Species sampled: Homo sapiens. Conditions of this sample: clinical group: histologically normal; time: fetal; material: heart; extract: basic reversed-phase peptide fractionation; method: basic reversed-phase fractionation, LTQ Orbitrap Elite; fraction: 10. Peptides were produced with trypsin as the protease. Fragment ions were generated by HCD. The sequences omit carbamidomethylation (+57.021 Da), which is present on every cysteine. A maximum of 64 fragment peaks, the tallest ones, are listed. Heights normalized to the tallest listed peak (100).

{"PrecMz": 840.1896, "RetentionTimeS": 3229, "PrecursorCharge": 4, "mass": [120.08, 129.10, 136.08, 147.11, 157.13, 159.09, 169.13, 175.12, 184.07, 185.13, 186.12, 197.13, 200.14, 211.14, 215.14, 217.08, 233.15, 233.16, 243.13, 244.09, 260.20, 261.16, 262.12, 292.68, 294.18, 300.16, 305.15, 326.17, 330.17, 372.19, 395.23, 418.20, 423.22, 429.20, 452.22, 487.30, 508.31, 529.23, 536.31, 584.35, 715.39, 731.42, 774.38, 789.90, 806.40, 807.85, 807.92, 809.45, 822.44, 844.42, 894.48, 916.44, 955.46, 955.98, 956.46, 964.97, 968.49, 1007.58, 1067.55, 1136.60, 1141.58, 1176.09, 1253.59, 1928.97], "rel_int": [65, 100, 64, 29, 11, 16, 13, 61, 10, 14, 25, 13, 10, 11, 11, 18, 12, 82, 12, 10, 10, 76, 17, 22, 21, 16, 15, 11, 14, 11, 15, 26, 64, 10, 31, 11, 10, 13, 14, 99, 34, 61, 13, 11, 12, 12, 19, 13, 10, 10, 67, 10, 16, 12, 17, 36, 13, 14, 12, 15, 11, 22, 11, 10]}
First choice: ALDEPAKTESVSKDNTLEPPVELYFPAQLR
Est. probability: 90%
Elemental formula: C150H237N37O50; Error: +4.6 ppm; Explained intensity: 56%; Protein: Muscular LMNA-interacting protein (MLIP, Q5VWP3); Residues: 764-793
Matched peaks: 175.12 -> y1, 487.30 -> y4, 584.35 -> y5, 292.68 -> y5(2+), 731.42 -> y6, 894.48 -> y7, 1007.58 -> y8, 1136.60 -> y9, 715.39 -> y12(2+), 185.13 -> b2, 300.16 -> b3, 429.20 -> b4, 955.46 -> b9, 1141.58 -> b11, 1928.97 -> b18, 964.97 -> b18(2+), 1176.09 -> b22(2+), 955.98 -> b18-H2O(2+), 956.46 -> b18-NH3(2+), 157.13 -> a2, 169.13 -> int. PV-CO, 197.13 -> int. PV, 200.14 -> int. AK, 215.14 -> int. TL, 217.08 -> int. ES, 243.13 -> int. LE, 294.18 -> int. PPV, 326.17 -> int. PVE, 423.22 -> int. EPPV, 536.31 -> int. PPVEL, 120.08 -> immonium F, 136.08 -> immonium Y